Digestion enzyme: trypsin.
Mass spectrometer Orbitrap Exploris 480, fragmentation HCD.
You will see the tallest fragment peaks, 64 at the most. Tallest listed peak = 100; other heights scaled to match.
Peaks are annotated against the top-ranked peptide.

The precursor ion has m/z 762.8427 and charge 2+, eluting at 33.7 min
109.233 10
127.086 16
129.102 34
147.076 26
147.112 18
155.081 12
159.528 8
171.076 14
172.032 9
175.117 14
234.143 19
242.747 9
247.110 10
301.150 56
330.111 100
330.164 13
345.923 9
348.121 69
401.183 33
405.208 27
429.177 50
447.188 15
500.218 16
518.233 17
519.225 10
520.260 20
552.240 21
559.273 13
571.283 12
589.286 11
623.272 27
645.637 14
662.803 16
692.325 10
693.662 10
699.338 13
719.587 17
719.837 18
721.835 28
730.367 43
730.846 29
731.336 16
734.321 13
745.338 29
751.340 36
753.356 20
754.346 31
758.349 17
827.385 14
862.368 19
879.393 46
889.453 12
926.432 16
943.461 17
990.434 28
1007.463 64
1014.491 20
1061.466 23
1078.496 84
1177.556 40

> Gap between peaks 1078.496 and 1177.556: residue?
Gap: 99.060 | Match: valine (V) | Residue mass: 99.068

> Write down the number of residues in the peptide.
14 residues in total.

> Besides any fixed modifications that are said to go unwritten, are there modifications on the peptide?
Yes, it bears oxidation on M3 and oxidation on M10.

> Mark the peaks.
147.112 = y1, 234.143 = y2, 405.208 = y4, 552.240 = y5, 623.272 = y6, 751.340 = y7, 879.393 = y8, 1007.463 = y9, 1078.496 = y10, 1177.556 = y11, 589.286 = y11²⁺, 662.803 = y12²⁺, 348.121 = b3, 447.188 = b4, 518.233 = b5, 129.102 = y1-H2O, 734.321 = y7-NH3, 862.368 = y8-NH3, 943.461 = y9-CH4SO, 990.434 = y9-NH3, 1014.491 = y10-CH4SO, 1061.466 = y10-NH3, 330.111 = b3-H2O, 429.177 = b4-H2O, 500.218 = b5-H2O, 730.846 = p-CH4SO²⁺, 247.110 = int M(ox)V

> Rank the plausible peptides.
  EAM(ox)VAQQQAM(ox)GNSK	99%

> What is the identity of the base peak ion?
Assignment for m/z 330.111: b3-H2O, i.e. the first 3 residues (EAM), charge 1+ after loss of water.